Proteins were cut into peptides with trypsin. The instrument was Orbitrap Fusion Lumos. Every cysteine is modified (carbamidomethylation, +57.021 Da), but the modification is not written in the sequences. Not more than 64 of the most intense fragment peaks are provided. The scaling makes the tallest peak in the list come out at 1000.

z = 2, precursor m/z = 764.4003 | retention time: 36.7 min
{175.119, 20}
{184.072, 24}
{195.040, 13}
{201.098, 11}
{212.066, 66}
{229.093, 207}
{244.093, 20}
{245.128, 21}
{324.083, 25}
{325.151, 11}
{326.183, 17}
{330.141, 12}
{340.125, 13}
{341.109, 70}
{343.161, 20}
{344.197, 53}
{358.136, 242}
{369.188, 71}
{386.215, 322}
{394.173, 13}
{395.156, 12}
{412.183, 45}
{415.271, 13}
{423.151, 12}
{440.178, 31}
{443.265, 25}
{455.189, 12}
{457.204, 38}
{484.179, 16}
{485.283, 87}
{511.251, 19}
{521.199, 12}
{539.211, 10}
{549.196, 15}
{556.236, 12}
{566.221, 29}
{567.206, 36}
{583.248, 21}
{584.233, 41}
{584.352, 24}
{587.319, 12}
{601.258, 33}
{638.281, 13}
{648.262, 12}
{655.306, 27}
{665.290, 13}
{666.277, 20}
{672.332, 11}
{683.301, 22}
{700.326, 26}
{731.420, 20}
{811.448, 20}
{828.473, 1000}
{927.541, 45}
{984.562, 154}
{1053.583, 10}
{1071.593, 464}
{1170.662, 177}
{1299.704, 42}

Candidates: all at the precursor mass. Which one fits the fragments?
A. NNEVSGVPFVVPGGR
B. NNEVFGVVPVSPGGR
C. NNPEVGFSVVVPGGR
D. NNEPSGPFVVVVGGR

A fits best. Matches among the b and y ions: 16 for A, 8 for B, 7 for C and 6 for D.

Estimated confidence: 99%
Fragment ions:
175.119 → y1
201.098 → a2
212.066 → b2-17
229.093 → b2
244.093 → NE internal
245.128 → PF internal
325.151 → NEV-18 internal
330.141 → a3
340.125 → b3-18
341.109 → b3-17
343.161 → NEV internal
344.197 → VPF internal
358.136 → b3
369.188 → y4-17
386.215 → y4
440.178 → b4-17
443.265 → VPFV internal
457.204 → b4
485.283 → y5
583.248 → b6-18
584.233 → b6-17
584.352 → y6
601.258 → b6
672.332 → a7
683.301 → b7-17
700.326 → b7
731.420 → y7
811.448 → y8-17
828.473 → y8
927.541 → y9
984.562 → y10
1053.583 → y11-18
1071.593 → y11
1170.662 → y12
1299.704 → y13